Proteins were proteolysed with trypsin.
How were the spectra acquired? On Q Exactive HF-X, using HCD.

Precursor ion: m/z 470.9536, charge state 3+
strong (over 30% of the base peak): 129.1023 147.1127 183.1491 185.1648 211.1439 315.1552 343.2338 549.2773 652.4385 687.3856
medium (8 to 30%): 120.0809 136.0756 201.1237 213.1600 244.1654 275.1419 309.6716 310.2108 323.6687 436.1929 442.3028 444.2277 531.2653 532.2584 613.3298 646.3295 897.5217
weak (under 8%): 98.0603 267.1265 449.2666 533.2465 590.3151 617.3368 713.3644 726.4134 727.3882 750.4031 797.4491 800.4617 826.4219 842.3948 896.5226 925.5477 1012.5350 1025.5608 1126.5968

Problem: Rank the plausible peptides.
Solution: LPHSNPLPLVPVK, high

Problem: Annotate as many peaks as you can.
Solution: 147.1127: y1+ +K; 343.2338: y3+ +PV; 442.3028: y4+ +V; 652.4385: y6+ +PL; 211.1439: b2+ +LP; 549.2773: b5+ +HSN; 275.1419: b5++; 646.3295: b6+ +P; 323.6687: b6++; 129.1023: y1-H2O+; 531.2653: b5-H2O+; 315.1552: b6-NH3++; 183.1491: a2+; 185.1648: int. LV-CO; 213.1600: int. LV; 310.2108: int. PLV; 436.1929: int. PHSN; 533.2465: int. PHSNP
Likely also present: VSPTEVALESLHK, 3+, precursor 470.59. Ions: 613.3298: y5+; 726.4134: y6+; 797.4491: y7+; 896.5226: y8+; 1025.5608: y9+; 1126.5968: b11+